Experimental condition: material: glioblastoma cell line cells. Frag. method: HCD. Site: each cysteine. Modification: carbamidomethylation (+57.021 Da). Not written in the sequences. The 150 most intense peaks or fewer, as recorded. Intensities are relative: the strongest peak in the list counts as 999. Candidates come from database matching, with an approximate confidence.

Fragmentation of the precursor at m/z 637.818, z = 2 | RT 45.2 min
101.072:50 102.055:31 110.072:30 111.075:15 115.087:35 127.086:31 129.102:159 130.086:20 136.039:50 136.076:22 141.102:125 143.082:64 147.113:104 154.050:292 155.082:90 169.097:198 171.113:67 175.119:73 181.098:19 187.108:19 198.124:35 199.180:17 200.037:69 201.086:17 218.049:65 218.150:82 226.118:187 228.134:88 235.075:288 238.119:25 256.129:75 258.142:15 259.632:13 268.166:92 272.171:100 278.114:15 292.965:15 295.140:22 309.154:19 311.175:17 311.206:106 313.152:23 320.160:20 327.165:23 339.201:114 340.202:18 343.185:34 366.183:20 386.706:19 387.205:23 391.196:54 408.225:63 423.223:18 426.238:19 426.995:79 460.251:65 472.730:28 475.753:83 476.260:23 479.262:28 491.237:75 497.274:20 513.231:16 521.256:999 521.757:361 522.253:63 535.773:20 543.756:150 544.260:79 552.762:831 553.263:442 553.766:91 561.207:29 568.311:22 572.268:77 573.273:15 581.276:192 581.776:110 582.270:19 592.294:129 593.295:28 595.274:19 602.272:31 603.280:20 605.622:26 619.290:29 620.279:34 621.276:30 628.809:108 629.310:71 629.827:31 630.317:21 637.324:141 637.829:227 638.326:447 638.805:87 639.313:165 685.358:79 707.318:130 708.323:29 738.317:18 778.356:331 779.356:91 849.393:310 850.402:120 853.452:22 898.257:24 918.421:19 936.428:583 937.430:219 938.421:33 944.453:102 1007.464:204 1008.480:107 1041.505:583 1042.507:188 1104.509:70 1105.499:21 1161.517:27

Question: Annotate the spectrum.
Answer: 147.113 (y1 +K), 218.150 (y2 +A), 491.237 (y5 +GSE), 592.294 (y6 +T), 707.318 (y7 +D), 778.356 (y8 +A), 849.393 (y9 +A), 936.428 (y10 +S), 1007.464 (y11 +A), 1104.509 (y12 +P), 552.762 (y12++), 581.276 (y13++ +G), 171.113 (b2 +LG), 268.166 (b3 +P), 339.201 (b4 +A), 426.238 (b5 +S), 497.274 (b6 +A), 568.311 (b7 +A), 129.102 (y1-H2O), 130.086 (y1-NH3), 918.421 (y10-H2O), 543.756 (y12-H2O++), 572.268 (y13-H2O++), 408.225 (b5-H2O), 479.262 (b6-H2O), 311.206 (a4), 628.809 (parent-H2O++), 115.087 (internal-AA-CO), 127.086 (internal-GP-CO), 141.102 (internal-PA-CO), 143.082 (internal-AA), 155.082 (internal-GP), 169.097 (internal-PA), 201.086 (internal-EA), 226.118 (internal-GPA), 238.119 (internal-PAS-H2O), 256.129 (internal-PAS), 313.152 (internal-GPAS), 327.165 (internal-PASA), 513.231 (internal-PASAAD), 102.055 (imm E), 340.202 (b4 isotope), 544.260 (y12-H2O++ isotope), 553.263 (y12++ isotope), 553.766 (y12++ 2nd isotope), 581.776 (y13++ isotope), 593.295 (y6 isotope), 629.310 (parent-H2O++ isotope), 708.323 (y7 isotope), 779.356 (y8 isotope), 850.402 (y9 isotope), 937.430 (y10 isotope)

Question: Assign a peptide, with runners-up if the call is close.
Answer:
  LGPASAADTGSEAK (prob. 0.99)

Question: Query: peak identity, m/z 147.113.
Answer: The m/z 147.113 peak is y1, meaning the last residue (K), charge 1+.

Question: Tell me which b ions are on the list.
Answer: b2, b3, b4, b5, b6 and b7.

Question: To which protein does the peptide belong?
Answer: Telomeric repeat-binding factor 2-interacting protein 1 (TERF2IP, Q9NYB0), residues 101 to 114.

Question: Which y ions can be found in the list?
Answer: y1, y2, y5, y6, y7, y8, y9, y10, y11, y12 and y13.